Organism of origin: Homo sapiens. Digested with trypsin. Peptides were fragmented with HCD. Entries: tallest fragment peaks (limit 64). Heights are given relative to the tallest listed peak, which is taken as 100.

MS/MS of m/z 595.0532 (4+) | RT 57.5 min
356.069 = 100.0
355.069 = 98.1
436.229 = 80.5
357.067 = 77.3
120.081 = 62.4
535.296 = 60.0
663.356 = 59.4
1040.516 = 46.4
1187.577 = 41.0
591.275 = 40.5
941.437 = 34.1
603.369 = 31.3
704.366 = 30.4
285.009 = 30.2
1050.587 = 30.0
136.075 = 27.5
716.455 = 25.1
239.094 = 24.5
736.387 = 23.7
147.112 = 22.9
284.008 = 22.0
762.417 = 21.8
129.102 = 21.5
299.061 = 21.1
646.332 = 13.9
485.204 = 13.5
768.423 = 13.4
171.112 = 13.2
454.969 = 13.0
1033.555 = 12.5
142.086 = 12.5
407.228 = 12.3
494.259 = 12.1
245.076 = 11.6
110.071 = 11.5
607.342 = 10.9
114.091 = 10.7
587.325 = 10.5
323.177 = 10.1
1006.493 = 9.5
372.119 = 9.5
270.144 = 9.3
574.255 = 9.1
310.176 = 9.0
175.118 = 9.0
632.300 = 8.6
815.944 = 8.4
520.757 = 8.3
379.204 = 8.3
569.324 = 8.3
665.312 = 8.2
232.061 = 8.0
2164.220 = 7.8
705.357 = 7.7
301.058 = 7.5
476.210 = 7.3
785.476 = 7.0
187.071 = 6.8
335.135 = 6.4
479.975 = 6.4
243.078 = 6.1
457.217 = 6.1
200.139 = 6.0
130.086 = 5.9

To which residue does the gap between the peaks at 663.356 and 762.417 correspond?
The spacing comes out at 99.061. That corresponds to valine (V), residue mass 99.068.

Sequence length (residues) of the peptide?
A total of 23 residues.

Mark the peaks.
y1 (175.12) | y3 (379.20) | y4 (436.23) | y5 (535.30) | y6 (663.36) | y7 (762.42) | y9 (1006.49) | b2 (171.11) | b10 (941.44) | b11 (1040.52) | b11^2+ (520.76) | b12 (1187.58) | y6-NH3 (646.33) | internal YVHG (457.22) | immonium H (110.07) | immonium F (120.08) | immonium Y (136.08)

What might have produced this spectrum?
VAEYVHGAGGVFIADEVQVGFGR
Posterior probability: 99%
Close rivals: none in contention

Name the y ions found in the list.
y1, y3, y4, y5, y6, y7 and y9.